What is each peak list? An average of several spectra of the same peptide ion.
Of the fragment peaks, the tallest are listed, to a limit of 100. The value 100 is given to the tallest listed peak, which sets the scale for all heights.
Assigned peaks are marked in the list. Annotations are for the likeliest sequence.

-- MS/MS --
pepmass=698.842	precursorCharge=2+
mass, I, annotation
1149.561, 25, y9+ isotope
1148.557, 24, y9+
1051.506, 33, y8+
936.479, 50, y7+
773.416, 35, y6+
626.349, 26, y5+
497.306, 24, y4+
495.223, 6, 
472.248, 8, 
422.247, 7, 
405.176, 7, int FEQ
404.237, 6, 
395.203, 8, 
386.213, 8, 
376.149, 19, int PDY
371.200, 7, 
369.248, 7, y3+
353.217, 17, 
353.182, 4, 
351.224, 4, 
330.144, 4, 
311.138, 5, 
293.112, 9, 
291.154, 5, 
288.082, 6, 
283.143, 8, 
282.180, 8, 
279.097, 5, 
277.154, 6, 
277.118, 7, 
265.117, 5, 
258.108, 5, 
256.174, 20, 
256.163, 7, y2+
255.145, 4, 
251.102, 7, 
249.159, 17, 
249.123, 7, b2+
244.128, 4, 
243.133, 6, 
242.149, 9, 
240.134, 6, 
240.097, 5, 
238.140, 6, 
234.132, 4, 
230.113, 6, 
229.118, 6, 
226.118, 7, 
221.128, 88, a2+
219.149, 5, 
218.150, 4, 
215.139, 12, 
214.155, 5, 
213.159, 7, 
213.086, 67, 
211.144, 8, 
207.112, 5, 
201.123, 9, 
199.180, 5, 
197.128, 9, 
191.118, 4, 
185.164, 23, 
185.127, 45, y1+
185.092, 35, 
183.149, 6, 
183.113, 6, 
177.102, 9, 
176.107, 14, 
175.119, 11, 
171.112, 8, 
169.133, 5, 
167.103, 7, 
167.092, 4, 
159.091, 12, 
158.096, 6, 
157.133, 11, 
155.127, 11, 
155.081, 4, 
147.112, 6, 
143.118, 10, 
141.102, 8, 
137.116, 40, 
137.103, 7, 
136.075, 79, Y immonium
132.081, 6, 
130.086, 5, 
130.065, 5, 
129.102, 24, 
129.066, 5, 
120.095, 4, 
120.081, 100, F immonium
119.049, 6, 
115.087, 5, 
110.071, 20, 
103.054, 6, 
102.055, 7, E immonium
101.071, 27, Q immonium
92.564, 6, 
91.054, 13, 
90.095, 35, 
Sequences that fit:
* TFPDYFEQLAR(+10)	almost certain, 99%
Mods: a heavy SILAC label on R11; Chemical formula: C59[13C]6H91N11[15N]4O19; Calculated mass: 1395.6698 Da; Cleavages seen: 9 of 10; From protein: 3-phosphoshikimate 1-carboxyvinyltransferase (aroA, P0A6D3); Species: Escherichia coli

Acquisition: Origin (species): Escherichia coli. Ion dissociation was performed by HCD.